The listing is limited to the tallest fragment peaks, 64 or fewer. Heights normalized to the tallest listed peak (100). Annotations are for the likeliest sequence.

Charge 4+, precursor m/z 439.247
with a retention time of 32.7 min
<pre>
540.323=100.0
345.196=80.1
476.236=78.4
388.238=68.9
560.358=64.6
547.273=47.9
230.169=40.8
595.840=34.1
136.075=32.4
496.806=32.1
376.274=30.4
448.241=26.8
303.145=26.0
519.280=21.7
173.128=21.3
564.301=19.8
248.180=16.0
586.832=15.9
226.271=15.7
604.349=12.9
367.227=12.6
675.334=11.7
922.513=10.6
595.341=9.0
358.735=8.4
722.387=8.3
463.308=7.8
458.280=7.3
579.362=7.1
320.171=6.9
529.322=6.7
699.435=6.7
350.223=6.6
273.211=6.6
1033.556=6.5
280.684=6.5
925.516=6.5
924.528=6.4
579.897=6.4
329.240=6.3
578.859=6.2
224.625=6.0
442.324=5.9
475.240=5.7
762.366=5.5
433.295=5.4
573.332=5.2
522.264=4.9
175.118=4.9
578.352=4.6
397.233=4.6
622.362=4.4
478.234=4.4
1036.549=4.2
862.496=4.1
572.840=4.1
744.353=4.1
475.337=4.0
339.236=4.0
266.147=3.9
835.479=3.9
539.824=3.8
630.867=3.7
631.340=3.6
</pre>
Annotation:
y1 376.274
y2 463.308
y3 560.358
y3++ 280.684
y4++ 358.735
y6++ 496.806
y7++ 540.323
y8++ 604.349
b1 345.196
b2 476.236
b3 547.273
b4 675.334
b5 762.366
y4-NH3 699.435
y4-NH3++ 350.223
y5-NH3 862.496
y8-H2O++ 595.341
y8-NH3++ 595.840
y9-H2O++ 630.867
b5-H2O 744.353
a2 448.241
a3 519.280
int. YR 320.171
imm. Y 136.075
cleaved tag 230.169
Match: [TMT6plex]-DMAQSIYRPSK[TMT6plex] [almost certain, 99%]
Theoretical neutral mass: 1752.9598 Da | Explained intensity: 65% | From protein: SNW domain-containing protein 1 (SNW1, Q13573) | Residues: 442-452 | Observed mass: 1752.959 Da | Order not shown by the fragments: I6-Y7

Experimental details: Organism: Homo sapiens. Sample conditions: strain: SaOS-2; material: osteosarcoma cells; tmt mix: MST4 overexpression and empty vector control, three replicates each. The digest was prepared with trypsin. Run on Orbitrap Fusion, fragmented with HCD.